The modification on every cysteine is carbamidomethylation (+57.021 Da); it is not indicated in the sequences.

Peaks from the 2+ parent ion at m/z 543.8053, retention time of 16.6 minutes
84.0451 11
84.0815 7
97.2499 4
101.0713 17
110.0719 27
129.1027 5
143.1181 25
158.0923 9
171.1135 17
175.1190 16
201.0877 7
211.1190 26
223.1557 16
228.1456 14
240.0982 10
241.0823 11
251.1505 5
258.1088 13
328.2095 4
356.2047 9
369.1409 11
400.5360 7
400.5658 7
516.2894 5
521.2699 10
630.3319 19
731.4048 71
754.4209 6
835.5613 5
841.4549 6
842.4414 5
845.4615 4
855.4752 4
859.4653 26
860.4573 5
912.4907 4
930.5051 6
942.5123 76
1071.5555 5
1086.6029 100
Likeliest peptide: ARQPITSTGR (prob. 99%)
Mods: none; Elemental formula: C44H79N17O15; Error: +1.7 ppm; Bonds covered: 6 of 9; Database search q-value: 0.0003; Source protein: Derlin (C4QDC9); Residues whose order the peaks leave open: A1-R2, P4-I5, T6-S7
Fragment matches: Imm-Q-NH3 84.0451; Imm-Q 101.0713; y1-NH3 158.0923; y1 175.1190; b2-NH3 211.1190; b2 228.1456; a3 328.2095; b3 356.2047; y5 521.2699; y7 731.4048; b7 754.4209; y8-H2O 841.4549; y8-NH3 842.4414; b8 855.4752; y8 859.4653; b9 912.4907; precursor 1086.6029

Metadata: The sample comes from Schistosoma mansoni. Experimental condition: material: esophageal fragment; time: adult, 45 days after mouse infection. Enzyme used for proteolysis: trypsin.